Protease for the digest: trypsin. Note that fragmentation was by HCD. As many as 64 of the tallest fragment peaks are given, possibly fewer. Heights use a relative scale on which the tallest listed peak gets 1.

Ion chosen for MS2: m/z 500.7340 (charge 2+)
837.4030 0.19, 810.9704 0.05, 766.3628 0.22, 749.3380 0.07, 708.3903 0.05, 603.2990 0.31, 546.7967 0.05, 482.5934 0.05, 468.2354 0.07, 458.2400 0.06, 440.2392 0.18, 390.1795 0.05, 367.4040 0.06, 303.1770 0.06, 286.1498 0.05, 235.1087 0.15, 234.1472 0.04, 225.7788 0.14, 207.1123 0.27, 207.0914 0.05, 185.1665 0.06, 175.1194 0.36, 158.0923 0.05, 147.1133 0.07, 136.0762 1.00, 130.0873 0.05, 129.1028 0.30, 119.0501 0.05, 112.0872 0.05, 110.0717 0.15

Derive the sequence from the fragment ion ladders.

With a charge of 2+, the precursor at m/z 500.7340 amounts to 999.453 Da as a neutral molecule.

y fragments, read from the C-terminus, starting with one water and one proton (19.018):
y1 175.1194: +156.1016 = R
y2 303.1770: +128.0576 = Q
y3 440.2392: +137.0622 = H
y4 603.2990: +163.0598 = Y
y5 766.3628: +163.0638 = Y
y6 837.4030: +71.0402 = A
The whole peptide (MH+) lies 163.06 above the last y ion, matching Y

The assignment is YAYYHQR, and calculation gives its mass as 999.456 Da.

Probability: 0.99
Ion assignments: 110.0717 imm H | 112.0872 imm R-17 | 136.0762 imm Y | 158.0923 y1-17 | 175.1194 y1 | 207.1123 a2 | 235.1087 b2 | 286.1498 y2-17 | 303.1770 y2 | 440.2392 y3 | 603.2990 y4 | 749.3380 y5-17 | 766.3628 y5 | 837.4030 y6